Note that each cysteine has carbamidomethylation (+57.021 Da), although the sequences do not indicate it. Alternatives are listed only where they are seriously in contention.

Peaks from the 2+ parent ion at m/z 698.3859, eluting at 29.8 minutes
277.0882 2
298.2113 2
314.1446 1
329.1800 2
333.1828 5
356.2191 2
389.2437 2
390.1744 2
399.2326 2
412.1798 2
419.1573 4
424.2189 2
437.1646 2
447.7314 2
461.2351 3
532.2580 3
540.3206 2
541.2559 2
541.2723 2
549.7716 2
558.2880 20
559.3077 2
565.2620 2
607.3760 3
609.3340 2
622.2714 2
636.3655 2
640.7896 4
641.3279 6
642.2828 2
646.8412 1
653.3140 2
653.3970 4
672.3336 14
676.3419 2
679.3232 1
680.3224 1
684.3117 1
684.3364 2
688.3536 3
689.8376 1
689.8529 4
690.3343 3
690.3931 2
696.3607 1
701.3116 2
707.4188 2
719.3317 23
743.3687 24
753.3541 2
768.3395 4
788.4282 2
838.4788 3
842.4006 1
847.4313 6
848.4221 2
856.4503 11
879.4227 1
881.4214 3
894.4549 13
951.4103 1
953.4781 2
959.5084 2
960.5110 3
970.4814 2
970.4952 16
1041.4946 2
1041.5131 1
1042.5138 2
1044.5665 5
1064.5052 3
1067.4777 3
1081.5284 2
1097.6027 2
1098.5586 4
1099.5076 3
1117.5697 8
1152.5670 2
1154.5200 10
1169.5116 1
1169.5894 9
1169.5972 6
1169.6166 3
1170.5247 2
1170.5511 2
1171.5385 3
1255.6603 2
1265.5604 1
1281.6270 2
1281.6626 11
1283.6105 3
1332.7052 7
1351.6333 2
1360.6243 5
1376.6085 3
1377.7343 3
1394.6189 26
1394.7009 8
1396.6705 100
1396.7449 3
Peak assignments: {"y4": 461.24, "y5": 558.29, "y6": 672.33, "y7": 743.37, "y8": 856.45, "y9": 970.50, "y10": 1098.56, "y11": 1169.59, "b3": 298.21, "b5": 540.32, "b6": 653.40, "b8": 838.48, "y5-NH3": 541.26, "y9-NH3": 953.48, "y10-NH3": 1081.53, "y10-NH3²⁺": 541.27, "y11-NH3": 1152.57, "b6-NH3": 636.37, "int. AQN": 314.14, "int. PQGE": 412.18}
Best candidate: LLAQNLANPQGEK
Chance of being right: 99%
Precursor mass error: +3.9 ppm
Bond coverage: 8 of 12
Observed mass: 1394.757 Da
Order not shown by the fragments: Q10-K13
Looks chimeric with: IIEM(ox)PTSGYIEK, charge 2, m/z 698.86; its peaks: b3 356.22, y6 696.36, y8 894.45, y9 1041.49, y11 1283.61

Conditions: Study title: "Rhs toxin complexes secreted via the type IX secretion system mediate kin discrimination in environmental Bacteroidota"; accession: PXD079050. The sample material stems from Chryseobacterium nematophagum. Conditions of this sample: material: culture supernatant (secreted proteins); time: overnight culture; extract: TCA precipitation. The protein sample was treated with trypsin for digestion. MS instrument: timsTOF HT.